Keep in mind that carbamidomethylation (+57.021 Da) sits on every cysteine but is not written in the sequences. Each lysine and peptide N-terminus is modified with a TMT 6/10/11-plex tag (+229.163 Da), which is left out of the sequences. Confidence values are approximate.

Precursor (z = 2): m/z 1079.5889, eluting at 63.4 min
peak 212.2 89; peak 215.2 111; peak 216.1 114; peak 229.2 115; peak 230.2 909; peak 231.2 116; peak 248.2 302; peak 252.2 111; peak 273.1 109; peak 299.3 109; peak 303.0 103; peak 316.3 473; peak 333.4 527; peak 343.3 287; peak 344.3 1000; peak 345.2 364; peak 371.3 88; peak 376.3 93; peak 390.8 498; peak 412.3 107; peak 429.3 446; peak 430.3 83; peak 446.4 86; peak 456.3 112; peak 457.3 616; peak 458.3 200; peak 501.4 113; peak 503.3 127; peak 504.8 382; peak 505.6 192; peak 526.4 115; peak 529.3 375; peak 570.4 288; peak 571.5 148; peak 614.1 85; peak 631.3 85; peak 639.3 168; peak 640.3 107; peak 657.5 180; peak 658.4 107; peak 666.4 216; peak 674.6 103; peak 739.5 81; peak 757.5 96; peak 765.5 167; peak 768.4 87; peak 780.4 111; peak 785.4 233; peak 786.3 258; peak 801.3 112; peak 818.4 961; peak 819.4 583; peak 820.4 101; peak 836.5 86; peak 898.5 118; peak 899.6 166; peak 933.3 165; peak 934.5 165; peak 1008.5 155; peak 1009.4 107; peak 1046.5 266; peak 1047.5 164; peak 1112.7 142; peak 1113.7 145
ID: NILSQIVDIDGIWEGTR - high, 99%
Mods: only the fixed ones
Formula: C93[13C]4H157N24[15N]O30
Calculated mass: 2157.1633 Da
Share of listed intensity explained: 44%
Backbone bonds with an ion: 9 of 16
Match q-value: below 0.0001
Protein: Pancreatic triacylglycerol lipase (Pnlip, Q6P8U6)
Location: 257-273
Protein's organism: Mus musculus
Precursor neutral mass: 2157.163 Da
Peak identities: 344.3 -> b1 | 818.4 -> y7 | 457.3 -> b2 | 819.4 -> y7 13C | 316.3 -> a1 | 429.3 -> a2 | 570.4 -> b3 | 1046.5 -> y9 | 785.4 -> b5 | 458.3 -> b2 13C | 657.5 -> b4 | 639.3 -> b4-H2O | 933.3 -> y8 | 1047.5 -> y9 13C | 1112.7 -> b8 | 898.5 -> b6 | 801.3 -> y7-NH3 | 757.5 -> a5 | 768.4 -> b5-NH3

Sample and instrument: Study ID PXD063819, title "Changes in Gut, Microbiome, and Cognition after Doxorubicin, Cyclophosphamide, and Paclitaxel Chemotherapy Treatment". This sample is of Mus musculus origin. Mice were treated with chemotherapy (doxorubicin, cyclophosphamide and paclitaxel) to relate intestinal inflammation, gut microbiome changes and cognitive changes. Proteins were quantified in one TMT multiplex combining treated and control samples, split into basic-pH super-fractions. Digestion enzyme: trypsin. MS instrument: Orbitrap Eclipse. Expect fragment mass errors of up to 0.5 m/z.